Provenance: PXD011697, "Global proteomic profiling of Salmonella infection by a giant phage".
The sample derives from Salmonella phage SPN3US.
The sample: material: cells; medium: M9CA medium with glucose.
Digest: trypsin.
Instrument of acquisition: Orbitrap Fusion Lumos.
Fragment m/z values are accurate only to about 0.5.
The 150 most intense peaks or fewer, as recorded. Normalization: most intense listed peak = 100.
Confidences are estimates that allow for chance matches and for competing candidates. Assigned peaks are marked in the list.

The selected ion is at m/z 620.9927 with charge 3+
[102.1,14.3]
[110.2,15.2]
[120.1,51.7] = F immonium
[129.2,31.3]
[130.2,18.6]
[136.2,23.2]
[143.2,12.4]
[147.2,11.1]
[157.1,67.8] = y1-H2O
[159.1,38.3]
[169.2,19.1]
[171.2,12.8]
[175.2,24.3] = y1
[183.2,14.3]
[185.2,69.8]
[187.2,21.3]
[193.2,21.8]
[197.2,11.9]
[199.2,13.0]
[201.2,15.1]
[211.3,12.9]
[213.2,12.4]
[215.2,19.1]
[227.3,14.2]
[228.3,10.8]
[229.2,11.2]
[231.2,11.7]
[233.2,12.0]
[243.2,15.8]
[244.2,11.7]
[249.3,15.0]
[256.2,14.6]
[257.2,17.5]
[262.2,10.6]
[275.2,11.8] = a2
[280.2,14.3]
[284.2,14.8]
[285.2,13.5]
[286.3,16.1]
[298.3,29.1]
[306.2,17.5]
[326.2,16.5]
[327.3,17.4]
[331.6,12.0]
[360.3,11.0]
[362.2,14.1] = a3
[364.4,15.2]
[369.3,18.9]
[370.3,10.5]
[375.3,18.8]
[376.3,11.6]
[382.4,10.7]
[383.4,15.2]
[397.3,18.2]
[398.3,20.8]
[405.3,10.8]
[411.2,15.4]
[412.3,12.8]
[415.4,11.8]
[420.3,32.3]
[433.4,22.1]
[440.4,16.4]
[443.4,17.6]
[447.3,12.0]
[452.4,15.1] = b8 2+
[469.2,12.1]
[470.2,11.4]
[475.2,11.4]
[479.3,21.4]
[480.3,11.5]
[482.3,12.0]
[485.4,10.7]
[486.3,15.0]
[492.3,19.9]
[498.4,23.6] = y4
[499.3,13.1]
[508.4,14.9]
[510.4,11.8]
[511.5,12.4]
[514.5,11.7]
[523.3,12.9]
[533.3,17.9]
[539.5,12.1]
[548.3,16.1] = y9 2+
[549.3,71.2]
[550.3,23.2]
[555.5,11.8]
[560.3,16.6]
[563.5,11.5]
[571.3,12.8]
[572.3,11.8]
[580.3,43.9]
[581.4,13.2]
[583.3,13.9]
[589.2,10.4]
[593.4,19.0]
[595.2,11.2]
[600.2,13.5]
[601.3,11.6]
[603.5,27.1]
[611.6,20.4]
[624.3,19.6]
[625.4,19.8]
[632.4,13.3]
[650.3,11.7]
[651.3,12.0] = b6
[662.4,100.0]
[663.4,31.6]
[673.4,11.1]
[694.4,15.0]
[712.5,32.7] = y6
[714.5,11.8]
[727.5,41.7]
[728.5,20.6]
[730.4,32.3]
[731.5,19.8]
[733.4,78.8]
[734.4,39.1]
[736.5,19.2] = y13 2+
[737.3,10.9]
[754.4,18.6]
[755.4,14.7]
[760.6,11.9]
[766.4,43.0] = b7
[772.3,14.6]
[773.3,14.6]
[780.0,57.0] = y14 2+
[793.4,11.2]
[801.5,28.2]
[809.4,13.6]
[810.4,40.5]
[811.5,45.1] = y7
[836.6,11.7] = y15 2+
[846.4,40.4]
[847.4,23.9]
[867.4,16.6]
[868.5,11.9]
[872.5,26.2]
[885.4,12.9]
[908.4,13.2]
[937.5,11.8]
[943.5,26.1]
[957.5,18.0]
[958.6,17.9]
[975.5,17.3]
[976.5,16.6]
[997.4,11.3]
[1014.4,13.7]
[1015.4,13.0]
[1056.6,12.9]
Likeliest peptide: (+42.01)-M(+15.99)LSFGGDHFVTLPLLR (medium, 75%)
Neutral mass: 1859.956 Da